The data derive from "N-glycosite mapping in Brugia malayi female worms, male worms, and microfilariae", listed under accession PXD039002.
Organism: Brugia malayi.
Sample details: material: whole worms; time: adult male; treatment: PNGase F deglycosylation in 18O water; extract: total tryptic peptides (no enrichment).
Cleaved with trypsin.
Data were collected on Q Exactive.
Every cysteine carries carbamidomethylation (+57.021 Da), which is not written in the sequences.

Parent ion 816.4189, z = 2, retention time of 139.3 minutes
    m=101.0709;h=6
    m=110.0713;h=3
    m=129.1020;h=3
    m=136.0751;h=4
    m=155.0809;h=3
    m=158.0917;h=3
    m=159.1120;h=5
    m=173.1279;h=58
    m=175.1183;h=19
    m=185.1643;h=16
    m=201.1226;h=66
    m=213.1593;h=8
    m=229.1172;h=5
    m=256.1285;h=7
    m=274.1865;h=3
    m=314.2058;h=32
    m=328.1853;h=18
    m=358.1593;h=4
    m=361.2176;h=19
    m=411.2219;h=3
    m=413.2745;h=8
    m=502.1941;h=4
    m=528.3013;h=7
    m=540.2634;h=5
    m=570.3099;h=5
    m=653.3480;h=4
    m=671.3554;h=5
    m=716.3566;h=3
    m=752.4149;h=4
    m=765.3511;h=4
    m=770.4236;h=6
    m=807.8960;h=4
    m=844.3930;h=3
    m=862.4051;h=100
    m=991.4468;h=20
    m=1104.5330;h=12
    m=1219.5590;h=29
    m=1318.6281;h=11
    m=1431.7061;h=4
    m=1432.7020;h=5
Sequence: TVLVDLEPGTMDSVR
Confidence: 0.99
Runners-up: none close
Elemental formula: C69H118N18O25S | Theoretical neutral mass: 1630.8236 Da | Error: -0.2 ppm | Intensity explained: 92% | Cleavages seen: 10 of 14 | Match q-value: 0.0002 | Observed mass: 1630.823 Da | Residues the ladder does not order: T1-V2, G9-D12
Labelled peaks: 862.41: y8, 201.12: b2, 173.13: a2, 314.21: b3, 1219.56: y11, 991.45: y9, 361.22: y3, 175.12: y1, 328.19: internal LVD, 185.16: internal VL-CO, 1104.53: y10, 1318.63: y12, 213.16: internal VL, 413.27: b4, 256.13: internal PGT, 528.30: b5, 770.42: b7, 1432.70: y13 13C, 229.12: internal DL, 752.41: b7-H2O, 1431.71: y13, 502.19: internal PGTMD, 358.16: internal DLE, 765.35: y7, 807.90: parent-NH3(2+), 158.09: y1-NH3, 155.08: internal PG, 274.19: y2, 716.36: y13(2+), 844.39: y8-H2O